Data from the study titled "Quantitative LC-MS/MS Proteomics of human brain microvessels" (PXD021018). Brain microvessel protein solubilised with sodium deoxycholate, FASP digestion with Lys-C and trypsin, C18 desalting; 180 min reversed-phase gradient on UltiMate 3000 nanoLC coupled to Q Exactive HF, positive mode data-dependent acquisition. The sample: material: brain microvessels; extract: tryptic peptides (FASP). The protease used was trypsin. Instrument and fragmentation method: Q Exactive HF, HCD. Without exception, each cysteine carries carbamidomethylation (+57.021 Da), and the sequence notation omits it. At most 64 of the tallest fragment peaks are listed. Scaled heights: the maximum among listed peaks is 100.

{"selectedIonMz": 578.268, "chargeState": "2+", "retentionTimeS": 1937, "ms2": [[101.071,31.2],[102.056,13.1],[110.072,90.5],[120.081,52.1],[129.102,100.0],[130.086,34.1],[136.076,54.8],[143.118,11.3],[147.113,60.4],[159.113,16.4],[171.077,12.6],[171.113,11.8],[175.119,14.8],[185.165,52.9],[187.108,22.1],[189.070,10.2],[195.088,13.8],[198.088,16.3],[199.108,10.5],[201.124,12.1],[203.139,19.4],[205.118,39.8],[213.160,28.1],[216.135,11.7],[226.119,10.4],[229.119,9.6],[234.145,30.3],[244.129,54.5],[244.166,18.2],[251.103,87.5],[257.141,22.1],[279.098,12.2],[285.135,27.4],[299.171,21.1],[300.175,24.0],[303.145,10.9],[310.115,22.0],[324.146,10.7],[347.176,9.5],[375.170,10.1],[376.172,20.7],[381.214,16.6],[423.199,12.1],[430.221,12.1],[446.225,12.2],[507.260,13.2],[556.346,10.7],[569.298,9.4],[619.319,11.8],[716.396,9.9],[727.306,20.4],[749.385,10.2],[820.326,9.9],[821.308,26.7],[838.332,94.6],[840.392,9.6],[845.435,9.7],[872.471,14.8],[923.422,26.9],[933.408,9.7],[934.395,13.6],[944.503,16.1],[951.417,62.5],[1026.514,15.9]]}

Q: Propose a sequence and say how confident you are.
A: GHDLNEDGLVS
Est. probability: 0.99
Alternatives: none

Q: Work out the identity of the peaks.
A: imm(E) 102.056 | imm(H) 110.072 | y2-H2O 187.108 | b2 195.088 | y2 205.118 | b3 310.115 | b4 423.199 | b8-H2O 820.326 | b8-NH3 821.308 | b8 838.332 | a9 923.422 | b9-H2O 933.408 | b9-NH3 934.395 | b9 951.417

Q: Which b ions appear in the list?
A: b2, b3, b4, b8 and b9.